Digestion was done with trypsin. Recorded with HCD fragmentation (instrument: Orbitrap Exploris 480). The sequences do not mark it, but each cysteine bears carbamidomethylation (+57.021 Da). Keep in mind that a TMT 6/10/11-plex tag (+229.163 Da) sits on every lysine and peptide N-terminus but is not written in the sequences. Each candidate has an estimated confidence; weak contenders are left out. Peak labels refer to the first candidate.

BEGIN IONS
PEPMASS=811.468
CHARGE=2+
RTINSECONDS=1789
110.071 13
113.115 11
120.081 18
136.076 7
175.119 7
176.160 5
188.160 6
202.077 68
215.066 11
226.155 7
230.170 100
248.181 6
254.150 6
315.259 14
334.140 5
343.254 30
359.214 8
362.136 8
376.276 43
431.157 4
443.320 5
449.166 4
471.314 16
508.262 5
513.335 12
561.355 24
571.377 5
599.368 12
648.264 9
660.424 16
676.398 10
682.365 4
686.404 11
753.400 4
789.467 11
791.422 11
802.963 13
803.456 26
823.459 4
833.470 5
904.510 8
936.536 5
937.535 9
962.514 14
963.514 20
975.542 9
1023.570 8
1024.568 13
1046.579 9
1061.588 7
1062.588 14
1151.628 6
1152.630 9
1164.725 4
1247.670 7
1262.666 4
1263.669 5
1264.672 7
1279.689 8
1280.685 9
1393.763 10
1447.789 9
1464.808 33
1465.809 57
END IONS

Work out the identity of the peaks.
{"376.276": "y1 +K", "561.355": "y3 +GQ", "660.424": "y4 +V", "789.467": "y5 +E", "936.536": "y6 +F", "1023.570": "y7 +S", "1151.628": "y8 +Q", "1279.689": "y9 +Q", "343.254": "b1 +L", "471.314": "b2 +Q", "599.368": "b3 +Q", "686.404": "b4 +S", "833.470": "b5 +F", "962.514": "b6 +E", "1061.588": "b7 +V", "1262.666": "y9-NH3", "315.259": "a1", "443.320": "a2", "571.377": "a3", "802.963": "p-NH3++", "120.081": "immonium F", "230.170": "tag ion", "1263.669": "y9-NH3 isotope", "1264.672": "y9-NH3 2nd isotope", "1280.685": "y9 isotope"}

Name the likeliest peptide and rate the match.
{"LQQSFEVGQK": "99%"}

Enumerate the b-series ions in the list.
b1, b2, b3, b4, b5, b6 and b7.

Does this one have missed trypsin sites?
No.

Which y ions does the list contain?
y1, y3, y4, y5, y6, y7, y8 and y9.